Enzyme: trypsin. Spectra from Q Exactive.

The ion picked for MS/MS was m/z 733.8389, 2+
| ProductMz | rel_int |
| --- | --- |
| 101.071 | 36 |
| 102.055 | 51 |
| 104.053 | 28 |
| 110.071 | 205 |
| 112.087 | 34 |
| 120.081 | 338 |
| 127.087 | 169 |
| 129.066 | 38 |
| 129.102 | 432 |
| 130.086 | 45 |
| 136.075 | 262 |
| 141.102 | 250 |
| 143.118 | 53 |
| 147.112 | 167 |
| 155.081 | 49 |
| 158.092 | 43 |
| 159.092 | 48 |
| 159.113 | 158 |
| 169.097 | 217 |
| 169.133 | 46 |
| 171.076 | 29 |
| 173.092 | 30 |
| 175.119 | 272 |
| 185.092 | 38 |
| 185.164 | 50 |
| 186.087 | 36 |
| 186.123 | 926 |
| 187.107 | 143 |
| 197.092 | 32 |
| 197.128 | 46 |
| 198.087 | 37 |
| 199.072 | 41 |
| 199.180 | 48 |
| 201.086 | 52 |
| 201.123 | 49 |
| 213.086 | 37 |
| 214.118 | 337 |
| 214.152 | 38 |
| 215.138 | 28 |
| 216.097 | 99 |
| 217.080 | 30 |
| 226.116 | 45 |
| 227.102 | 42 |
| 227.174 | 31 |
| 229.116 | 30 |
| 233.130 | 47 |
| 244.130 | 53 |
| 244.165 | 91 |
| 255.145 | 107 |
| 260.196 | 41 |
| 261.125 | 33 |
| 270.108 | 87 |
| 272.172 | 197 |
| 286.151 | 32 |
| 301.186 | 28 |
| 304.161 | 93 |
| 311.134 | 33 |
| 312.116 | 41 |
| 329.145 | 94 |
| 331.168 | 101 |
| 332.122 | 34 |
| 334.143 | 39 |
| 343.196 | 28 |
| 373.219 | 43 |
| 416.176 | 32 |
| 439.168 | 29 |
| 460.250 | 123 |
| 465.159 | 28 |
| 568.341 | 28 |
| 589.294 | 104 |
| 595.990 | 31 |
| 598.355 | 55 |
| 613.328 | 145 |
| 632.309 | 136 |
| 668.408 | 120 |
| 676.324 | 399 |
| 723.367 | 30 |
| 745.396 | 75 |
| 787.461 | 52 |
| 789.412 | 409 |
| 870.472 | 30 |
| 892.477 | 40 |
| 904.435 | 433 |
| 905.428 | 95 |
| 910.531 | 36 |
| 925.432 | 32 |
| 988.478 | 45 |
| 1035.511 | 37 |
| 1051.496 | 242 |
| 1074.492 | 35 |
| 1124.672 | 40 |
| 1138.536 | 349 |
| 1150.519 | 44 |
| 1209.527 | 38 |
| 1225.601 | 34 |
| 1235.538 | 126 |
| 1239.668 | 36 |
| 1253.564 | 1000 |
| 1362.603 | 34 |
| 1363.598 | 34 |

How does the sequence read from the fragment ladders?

For the precursor at m/z 733.8389 in charge state 2+, the neutral mass is 1465.663 Da.

Start at 19.018 (water plus a proton) and follow the y series from the C-terminus:
y1 175.119: +156.101 = R
y2 272.172: +97.053 = P
y3 373.219: +101.047 = T
y4 460.250: +87.031 = S
y5 589.294: +129.044 = E
y6 676.324: +87.030 = S
y7 789.412: +113.088 = L/I
y8 904.435: +115.023 = D
y9 1051.496: +147.061 = F
y10 1138.536: +87.040 = S
y11 1253.564: +115.028 = D
Gap between the last y ion and the whole peptide (MH+): 213.11 = a mass that would fit G + R, or N + V

Take a proton (1.007) as the start and read the b series from the N-terminus:
b2 214.118: +213.111 = a mass that would fit G + R, or N + V
b3 329.145: +115.027 = D
b4 416.176: +87.031 = S

Result: [213.111 Da]DSFDLSESTPR, incomplete where a mass is shown. L is written for L/I.

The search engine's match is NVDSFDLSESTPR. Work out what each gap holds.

NV accounts for the 213.111 gap (calc. 213.111).
Peptide mass: 1465.669 Da (calculated).

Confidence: very strong, 99%
Matched peaks: {"y11": 1253.564, "a2": 186.123, "y8": 904.435, "y7": 789.412, "y6": 676.324, "y10": 1138.536, "immonium F": 120.081, "b2": 214.118, "y1": 175.119, "y9": 1051.496, "y2": 272.172, "y4": 460.250, "y2-NH3": 255.145, "y5": 589.294, "b3": 329.145, "immonium E": 102.055, "internal LS": 201.123, "y1-NH3": 158.092, "y3": 373.219, "b3-NH3": 312.116, "internal SE-H2O": 199.072, "immonium R-NH3": 112.087, "b3-H2O": 311.134, "b4": 416.176, "b2-NH3": 197.092, "internal DL": 229.116, "internal SE": 217.080, "internal DSFD": 465.159}